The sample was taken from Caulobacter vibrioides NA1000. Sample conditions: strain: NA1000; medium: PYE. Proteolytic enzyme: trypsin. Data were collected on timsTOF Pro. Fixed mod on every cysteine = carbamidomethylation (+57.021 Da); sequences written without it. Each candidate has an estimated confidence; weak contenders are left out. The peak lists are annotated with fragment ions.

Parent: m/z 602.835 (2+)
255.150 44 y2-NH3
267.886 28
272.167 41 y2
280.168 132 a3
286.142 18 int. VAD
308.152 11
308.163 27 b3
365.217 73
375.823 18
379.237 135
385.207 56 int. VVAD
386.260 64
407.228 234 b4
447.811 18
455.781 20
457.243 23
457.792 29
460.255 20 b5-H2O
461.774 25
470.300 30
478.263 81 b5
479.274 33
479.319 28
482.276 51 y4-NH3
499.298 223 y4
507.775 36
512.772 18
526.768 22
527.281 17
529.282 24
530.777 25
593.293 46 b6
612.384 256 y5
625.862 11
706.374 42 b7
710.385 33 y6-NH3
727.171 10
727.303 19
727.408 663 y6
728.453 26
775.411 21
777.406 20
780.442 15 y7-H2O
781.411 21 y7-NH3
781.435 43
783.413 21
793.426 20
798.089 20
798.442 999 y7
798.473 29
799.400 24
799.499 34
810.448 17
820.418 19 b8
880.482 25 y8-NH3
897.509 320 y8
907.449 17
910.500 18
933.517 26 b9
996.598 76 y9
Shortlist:
1. [Gln->pyro-Glu]-QPVVADLNLPR (0.99)
Modified residues: cyclisation to pyroglutamate on the N-terminus; Formula: C54H89N15O16; Backbone bonds with an ion: 8 of 10; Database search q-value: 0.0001; Order not shown by the fragments: Q1-P2, P10-R11